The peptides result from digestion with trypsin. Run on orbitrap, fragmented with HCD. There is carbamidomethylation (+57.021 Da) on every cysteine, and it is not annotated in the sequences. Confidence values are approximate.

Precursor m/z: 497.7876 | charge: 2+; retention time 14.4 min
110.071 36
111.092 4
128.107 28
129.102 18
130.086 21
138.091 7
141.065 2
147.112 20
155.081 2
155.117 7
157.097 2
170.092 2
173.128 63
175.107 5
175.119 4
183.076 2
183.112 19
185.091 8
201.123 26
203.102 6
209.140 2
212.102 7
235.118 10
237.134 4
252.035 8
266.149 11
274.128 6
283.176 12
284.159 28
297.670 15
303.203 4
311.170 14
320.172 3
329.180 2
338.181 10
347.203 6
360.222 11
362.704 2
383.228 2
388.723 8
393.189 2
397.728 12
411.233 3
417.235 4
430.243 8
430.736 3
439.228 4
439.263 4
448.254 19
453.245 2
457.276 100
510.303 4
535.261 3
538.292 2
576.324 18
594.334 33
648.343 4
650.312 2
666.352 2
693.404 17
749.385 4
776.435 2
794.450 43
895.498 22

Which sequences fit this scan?
  VTTVHPGGVK: near certain, 99%

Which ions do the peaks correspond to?
y_5 (457.276); a_2 (173.128); y_8 (794.450); imm. H (110.071); y_6 (594.334); b_3-H2O (284.159); b_2 (201.123); y_9 (895.498); y_1-NH3 (130.086); y_1 (147.112); b_2-H2O (183.112); y_9^2+ (448.254); y_1-H2O (129.102); y_7 (693.404); y_6^2+ (297.670); int. PGGV (311.170); y_8^2+ (397.728); y_4 (360.222); int. HP (235.118); int. TVH (338.181); y_8-H2O^2+ (388.723); int. TT-H2O (185.091); int. PGG (212.102); int. TT (203.102); y_7^2+ (347.203); int. TT-CO (175.107); int. TTVH (439.228); b_8 (749.385); int. VH (237.134); a_5 (510.303); y_3 (303.203); int. TVH-H2O (320.172); int. VH-CO (209.140); int. GV (157.097); b_4-H2O (383.228); y_8-H2O (776.435); int. PG (155.081); b_5 (538.292)

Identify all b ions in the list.
b2, b5 and b8.

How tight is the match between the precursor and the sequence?
The calculated m/z comes out at 497.7876, for an error of -0.1 ppm.

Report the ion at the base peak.
That's y_5 at m/z 457.276, in other words the last 5 residues (PGGVK), charge 1+.

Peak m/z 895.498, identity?
That peak, m/z 895.498, is y_9: the last 9 residues (TTVHPGGVK), charge 1+.